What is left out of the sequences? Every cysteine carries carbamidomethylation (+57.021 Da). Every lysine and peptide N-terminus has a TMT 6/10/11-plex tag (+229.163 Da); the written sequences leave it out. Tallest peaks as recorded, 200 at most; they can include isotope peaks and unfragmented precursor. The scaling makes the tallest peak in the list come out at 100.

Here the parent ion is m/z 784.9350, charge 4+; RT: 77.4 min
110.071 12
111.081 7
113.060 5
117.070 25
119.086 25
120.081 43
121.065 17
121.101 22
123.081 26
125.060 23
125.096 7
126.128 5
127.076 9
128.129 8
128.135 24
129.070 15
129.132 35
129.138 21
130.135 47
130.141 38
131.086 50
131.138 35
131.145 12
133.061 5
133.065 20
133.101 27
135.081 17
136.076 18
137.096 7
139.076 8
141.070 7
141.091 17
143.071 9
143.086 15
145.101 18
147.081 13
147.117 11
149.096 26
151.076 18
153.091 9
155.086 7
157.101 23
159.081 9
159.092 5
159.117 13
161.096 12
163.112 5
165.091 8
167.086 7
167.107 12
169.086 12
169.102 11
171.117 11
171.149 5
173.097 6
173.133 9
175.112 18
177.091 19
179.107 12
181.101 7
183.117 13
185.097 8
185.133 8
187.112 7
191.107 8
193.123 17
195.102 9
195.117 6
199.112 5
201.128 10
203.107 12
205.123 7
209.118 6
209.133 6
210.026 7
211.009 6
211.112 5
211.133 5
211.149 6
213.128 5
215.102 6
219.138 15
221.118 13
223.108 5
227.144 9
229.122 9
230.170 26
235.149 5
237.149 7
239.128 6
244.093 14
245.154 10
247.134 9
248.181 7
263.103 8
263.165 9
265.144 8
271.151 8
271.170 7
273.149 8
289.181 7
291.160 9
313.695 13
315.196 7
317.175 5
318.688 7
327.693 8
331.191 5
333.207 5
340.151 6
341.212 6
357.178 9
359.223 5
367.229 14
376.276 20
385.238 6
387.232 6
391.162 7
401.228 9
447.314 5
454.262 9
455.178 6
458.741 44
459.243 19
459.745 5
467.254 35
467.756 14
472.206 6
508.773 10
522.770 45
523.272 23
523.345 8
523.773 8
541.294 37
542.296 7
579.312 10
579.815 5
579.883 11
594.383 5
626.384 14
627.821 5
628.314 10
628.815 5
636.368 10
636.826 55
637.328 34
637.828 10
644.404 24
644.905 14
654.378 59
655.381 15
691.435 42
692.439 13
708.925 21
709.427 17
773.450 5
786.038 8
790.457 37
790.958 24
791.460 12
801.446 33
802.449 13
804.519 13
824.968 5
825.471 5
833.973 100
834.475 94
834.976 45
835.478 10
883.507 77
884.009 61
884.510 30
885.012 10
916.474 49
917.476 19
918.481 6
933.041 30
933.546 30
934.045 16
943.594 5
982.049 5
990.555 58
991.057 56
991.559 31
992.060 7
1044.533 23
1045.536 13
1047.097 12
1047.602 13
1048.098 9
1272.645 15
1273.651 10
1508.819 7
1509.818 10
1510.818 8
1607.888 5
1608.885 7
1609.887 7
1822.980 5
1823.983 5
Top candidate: HSSIFDQLDVVSYEEVVRLPAFK (0.99)
Mods: only the fixed ones | Calculated monoisotopic mass: 3135.7010 Da | Precursor error: +3.1 ppm | Matched intensity: 64% | Cleavages seen: 20 of 22 | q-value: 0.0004 | Source protein: 55 kDa erythrocyte membrane protein (Mpp1, P70290) | Protein positions: 259-281 | Order not fixed by the main ion series: V16-R18
Ions assigned: 833.973 [y_12++]; 834.475 [y_12++ 13C]; 883.507 [y_13++]; 884.009 [y_13++ 13C]; 654.378 [b_4]; 990.555 [y_15++]; 991.057 [y_15++ 13C]; 636.826 [b_9++]; 916.474 [b_6]; 130.135 [reporter]; 834.976 [y_12++ 13C2]; 522.770 [b_7++]; 458.741 [b_6++]; 120.081 [immonium F]; 691.435 [y_4]; 130.141 [reporter]; 790.457 [y_11++]; 541.294 [b_3]; 129.132 [reporter]; 131.138 [reporter]; 637.328 [b_9++ 13C]; 801.446 [b_5]; 991.559 [y_15++ 13C2]; 884.510 [y_13++ 13C2]; 933.041 [y_14++]; 933.546 [y_14++ 13C]; 230.170 [tag ion]; 644.404 [y_9++]; 128.135 [reporter]; 790.958 [y_11++ 13C]; 1044.533 [b_7]; 523.272 [b_7++ 13C]; 708.925 [y_10++]; 129.138 [reporter]; 376.276 [y_1]; 917.476 [b_6 13C]; 459.243 [b_6++ 13C]; 136.076 [immonium Y]; 709.427 [y_10++ 13C]; 934.045 [y_14++ 13C2]; 655.381 [b_4 13C]; 1272.645 [b_9]; 244.093 [int(DQ)]; 367.229 [b_1]; 644.905 [y_9++ 13C]; 626.384 [a_4]; 804.519 [y_5]; 802.449 [b_5 13C]; 1047.602 [y_16++ 13C]; 1045.536 [b_7 13C]; 692.439 [y_4 13C]; 131.145 [reporter]; 791.460 [y_11++ 13C2]; 110.071 [immonium H]; 1047.097 [y_16++]; 579.883 [y_8++]; 628.314 [b_9-NH3++]; 637.828 [b_9++ 13C2]; 579.312 [b_8++]; 1273.651 [b_9 13C]; 835.478 [y_12++ 13C3]; 885.012 [y_13++ 13C3]; 636.368 [b_4-H2O]; 1048.098 [y_16++ 13C2]; 454.262 [b_2]; 357.178 [int(DQL)]; 401.228 [b_5++]; 271.151 [b_3++]; 327.693 [b_4++]; 523.345 [y_2]; 128.129 [reporter]; 523.773 [b_7++ 13C2]; 263.103 [int(FD)]; 542.296 [b_3 13C]; 318.688 [b_4-H2O++]; 289.181 [y_3-NH3++]; 391.162 [int(FDQ)]; 992.060 [y_15++ 13C3]; 918.481 [b_6 13C2]; 472.206 [int(DQLD)]; 215.102 [int(DV)]; 579.815 [b_8++ 13C]; 628.815 [b_9-NH3++ 13C]; 594.383 [y_3]; 824.968 [y_12-H2O++]; 773.450 [a_5]; 126.128 [reporter]; 825.471 [y_12-H2O++ 13C]; 459.745 [b_6++ 13C2]; 982.049 [y_15-NH3++]; 943.594 [y_6-NH3]; 627.821 [b_9-H2O++]

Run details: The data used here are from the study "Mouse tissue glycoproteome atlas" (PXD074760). This sample is of Mus musculus origin. Experimental condition: strain: C57BL/6N; material: small intestine; extract: glycopeptide enriched (ZIC-HILIC); sex: 5 male and 5 female mice plus pooled reference in one TMT set. The proteins were cleaved with trypsin. Acquired on Orbitrap Exploris 240 with HCD.